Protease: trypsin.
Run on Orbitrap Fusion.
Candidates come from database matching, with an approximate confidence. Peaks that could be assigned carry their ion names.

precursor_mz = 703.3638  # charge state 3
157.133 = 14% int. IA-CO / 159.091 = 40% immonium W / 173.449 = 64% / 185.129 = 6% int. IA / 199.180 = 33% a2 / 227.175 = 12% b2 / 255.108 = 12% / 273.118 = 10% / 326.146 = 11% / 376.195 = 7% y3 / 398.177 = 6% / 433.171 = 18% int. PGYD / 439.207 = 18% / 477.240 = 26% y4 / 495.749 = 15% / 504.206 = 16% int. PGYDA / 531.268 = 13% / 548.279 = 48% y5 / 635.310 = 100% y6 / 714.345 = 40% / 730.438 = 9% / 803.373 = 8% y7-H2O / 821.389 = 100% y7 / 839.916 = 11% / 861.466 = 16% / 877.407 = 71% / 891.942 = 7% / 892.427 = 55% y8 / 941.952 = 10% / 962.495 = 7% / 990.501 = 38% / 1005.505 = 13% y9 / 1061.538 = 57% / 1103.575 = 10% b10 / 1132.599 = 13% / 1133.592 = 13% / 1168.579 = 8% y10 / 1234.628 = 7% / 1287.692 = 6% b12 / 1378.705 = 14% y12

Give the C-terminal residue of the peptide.
Arginine [R].

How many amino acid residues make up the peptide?
Residue count: 19.

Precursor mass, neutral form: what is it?
That works out to 2107.070 Da: (m/z − 1.00728) × 3.

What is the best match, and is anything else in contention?
LIPGYDAPIYIAWSATSNR
ID confidence: very strong, 99%
Other possibilities: none

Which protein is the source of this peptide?
Glutamine synthetase (glnA, C0CXE1, [Clostridium] asparagiforme), residues 299 to 317.

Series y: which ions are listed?
y3, y4, y5, y6, y7, y8, y9, y10 and y12.

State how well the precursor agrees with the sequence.
The m/z calculates to 703.3652, so the error is -2.0 ppm.